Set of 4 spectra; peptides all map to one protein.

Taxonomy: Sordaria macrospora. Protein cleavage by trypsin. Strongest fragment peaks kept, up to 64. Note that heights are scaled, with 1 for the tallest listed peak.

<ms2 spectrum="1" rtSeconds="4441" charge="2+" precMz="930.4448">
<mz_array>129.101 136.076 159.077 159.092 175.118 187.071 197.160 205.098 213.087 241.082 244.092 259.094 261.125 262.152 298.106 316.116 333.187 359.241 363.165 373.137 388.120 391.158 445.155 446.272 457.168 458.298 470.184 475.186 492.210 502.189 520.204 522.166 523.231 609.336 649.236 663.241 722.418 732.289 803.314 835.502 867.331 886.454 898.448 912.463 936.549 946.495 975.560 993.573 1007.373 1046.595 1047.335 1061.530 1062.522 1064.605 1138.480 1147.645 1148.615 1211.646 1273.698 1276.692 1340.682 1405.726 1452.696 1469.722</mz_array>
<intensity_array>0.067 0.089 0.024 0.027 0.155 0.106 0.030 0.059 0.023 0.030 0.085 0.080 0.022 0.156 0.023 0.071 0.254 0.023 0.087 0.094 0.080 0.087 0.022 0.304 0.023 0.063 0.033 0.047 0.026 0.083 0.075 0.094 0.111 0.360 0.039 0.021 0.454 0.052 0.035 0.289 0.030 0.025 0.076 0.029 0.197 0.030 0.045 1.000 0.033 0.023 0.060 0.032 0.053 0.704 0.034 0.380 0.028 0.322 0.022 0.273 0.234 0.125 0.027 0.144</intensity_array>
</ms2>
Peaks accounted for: 175.118: y1, 262.152: y2, 333.187: y3, 446.272: y4, 609.336: y5, 722.418: y6, 835.502: y7, 936.549: y8, 993.573: y9, 1064.605: y10, 1211.646: y11, 1340.682: y12, 1469.722: y13, 205.098: b2, 391.158: b4, 520.204: b5, 649.236: b6, 1138.480: b11, 975.560: y9-H2O, 1046.595: y10-H2O, 1147.645: y11-CH4SO, 1276.692: y12-CH4SO, 1405.726: y13-CH4SO, 1452.696: y13-NH3, 502.189: b5-H2O, 803.314: b8-CH4SO, 1007.373: b10-H2O, 363.165: a4, 492.210: a5, 898.448: p-CH4SO 2+, 159.077: int GT, 187.071: int GE, 241.082: int EE-H2O, 244.092: int GGE, 259.094: int EE, 316.116: int GEE, 373.137: int GGEE, 445.155: int GEEE, 136.076: immonium Y
Interpretation: FGGEEEM[+15.9949]AGTILYLASR
Match confidence: secure

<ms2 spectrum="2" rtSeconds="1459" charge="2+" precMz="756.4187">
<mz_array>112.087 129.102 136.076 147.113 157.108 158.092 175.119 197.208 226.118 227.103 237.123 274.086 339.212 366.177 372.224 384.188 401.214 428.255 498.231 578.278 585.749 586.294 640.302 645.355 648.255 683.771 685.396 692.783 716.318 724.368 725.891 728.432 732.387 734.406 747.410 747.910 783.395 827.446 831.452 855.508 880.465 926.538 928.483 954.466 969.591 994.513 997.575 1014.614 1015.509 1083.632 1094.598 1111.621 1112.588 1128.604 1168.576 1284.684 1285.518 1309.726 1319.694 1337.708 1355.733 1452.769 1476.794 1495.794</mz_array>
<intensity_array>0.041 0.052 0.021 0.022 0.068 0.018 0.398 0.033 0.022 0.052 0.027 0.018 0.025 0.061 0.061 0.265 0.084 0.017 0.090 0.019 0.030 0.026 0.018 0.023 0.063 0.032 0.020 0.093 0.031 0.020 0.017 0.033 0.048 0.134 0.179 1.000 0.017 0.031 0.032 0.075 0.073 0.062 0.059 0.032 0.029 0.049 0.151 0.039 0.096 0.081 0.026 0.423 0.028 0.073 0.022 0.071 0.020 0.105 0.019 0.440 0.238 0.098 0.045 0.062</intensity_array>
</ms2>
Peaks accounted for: 175.119: y1, 401.214: y3, 586.294: y5, 827.446: y8, 928.483: y9, 1015.509: y10, 1128.604: y11, 1284.684: y13, 1355.733: y14, 685.396: b7, 855.508: b9, 428.255: b9 2+, 926.538: b10, 997.575: b11, 1111.621: b12, 1337.708: b14, 157.108: y1-H2O, 158.092: y1-NH3, 384.188: y3-NH3, 498.231: y4-NH3, 640.302: y6-NH3, 1094.598: b12-NH3, 1319.694: b14-H2O, 1083.632: a12, 1309.726: a14, 747.410: p-H2O 2+, 747.910: p-NH3 2+, 227.103: int PE, 112.087: immonium R-NH3
Interpretation: RAGVLSTAVAANPER
Match confidence: secure

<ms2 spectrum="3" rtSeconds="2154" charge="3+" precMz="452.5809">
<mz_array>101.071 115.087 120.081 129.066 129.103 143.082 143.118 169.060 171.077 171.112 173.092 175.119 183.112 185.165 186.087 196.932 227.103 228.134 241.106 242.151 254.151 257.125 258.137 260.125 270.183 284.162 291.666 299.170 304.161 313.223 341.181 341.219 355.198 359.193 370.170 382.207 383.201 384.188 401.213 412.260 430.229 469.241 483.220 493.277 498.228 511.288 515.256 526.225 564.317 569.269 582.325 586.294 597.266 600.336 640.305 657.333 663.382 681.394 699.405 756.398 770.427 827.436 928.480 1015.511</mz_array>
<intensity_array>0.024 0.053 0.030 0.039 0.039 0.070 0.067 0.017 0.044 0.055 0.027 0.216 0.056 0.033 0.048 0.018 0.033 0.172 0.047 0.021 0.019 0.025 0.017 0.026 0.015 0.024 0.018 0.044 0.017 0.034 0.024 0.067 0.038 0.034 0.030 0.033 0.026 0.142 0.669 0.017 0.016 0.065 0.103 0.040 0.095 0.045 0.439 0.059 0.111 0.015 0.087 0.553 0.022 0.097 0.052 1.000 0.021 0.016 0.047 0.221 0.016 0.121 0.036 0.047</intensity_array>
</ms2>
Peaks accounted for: 175.119: y1, 304.161: y2, 401.213: y3, 515.256: y4, 586.294: y5, 657.333: y6, 756.398: y7, 827.436: y8, 928.480: y9, 1015.511: y10, 129.066: b2, 228.134: b3, 341.219: b4, 600.336: b7, 699.405: b8, 383.201: y3-H2O, 384.188: y3-NH3, 498.228: y4-NH3, 569.269: y5-NH3, 640.305: y6-NH3, 511.288: b6-H2O, 582.325: b7-H2O, 681.394: b8-H2O, 101.071: a2, 313.223: a4, 115.087: int AA-CO, 143.082: int AA, 143.118: int AV-CO, 171.112: int AV, 173.092: int TA, 186.087: int AN, 227.103: int PE, 242.151: int AVA, 257.125: int AAN, 260.125: int STA, 270.183: int GVL, 359.193: int STAV
Interpretation: AGVLSTAVAANPER
Match confidence: secure

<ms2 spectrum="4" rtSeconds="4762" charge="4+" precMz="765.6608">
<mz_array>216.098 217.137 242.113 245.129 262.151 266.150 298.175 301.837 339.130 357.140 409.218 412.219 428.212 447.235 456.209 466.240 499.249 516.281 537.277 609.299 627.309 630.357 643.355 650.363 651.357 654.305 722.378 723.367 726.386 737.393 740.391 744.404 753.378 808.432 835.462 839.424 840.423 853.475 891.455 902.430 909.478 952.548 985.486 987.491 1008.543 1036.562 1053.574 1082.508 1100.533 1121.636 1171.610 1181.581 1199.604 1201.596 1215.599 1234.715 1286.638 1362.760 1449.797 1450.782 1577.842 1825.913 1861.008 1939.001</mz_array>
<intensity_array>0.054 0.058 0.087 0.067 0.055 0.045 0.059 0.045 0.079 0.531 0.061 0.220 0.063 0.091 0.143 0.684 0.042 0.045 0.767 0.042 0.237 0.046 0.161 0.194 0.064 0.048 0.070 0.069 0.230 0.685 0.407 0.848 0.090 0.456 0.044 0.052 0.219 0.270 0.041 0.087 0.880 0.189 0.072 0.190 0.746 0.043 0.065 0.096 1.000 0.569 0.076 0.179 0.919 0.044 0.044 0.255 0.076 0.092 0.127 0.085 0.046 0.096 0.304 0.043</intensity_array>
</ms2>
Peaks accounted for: 262.151: y2, 409.218: y3, 466.240: y4, 537.277: y5, 650.363: y6, 737.393: y7, 808.432: y8, 909.478: y9, 1008.543: y10, 1121.636: y11, 1234.715: y12, 1362.760: y13, 1449.797: y14, 1861.008: y18, 447.235: b5, 643.355: b7, 744.404: b8, 1100.533: b12, 1199.604: b13, 1825.913: b19, 1939.001: b20, 726.386: b8-H2O, 1181.581: b13-H2O, 840.423: b18-H2O 2+, 1171.610: a13, 216.098: int QS, 242.113: int PGS, 298.175: int PVT, 357.140: int PGSD, 412.219: int PSVQ, 456.209: int PGSDV, 499.249: int PSVQS, 627.309: int PSVQSQ
Interpretation: GGFGKPVTPGSDVPSVQSQIIVTASIAGFSR
Match confidence: secure

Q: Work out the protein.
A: Uncharacterized protein (SMACR_09397, A0A8S8ZFY6).

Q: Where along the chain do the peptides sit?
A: RAGVLSTAVAANPER (54-68), AGVLSTAVAANPER (55-68), GGFGKPVTPGSDVPSVQSQIIVTASIAGFSR (169-199), FGGEEEMAGTILYLASR (270-286).

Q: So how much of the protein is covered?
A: 63/310 residues (20%).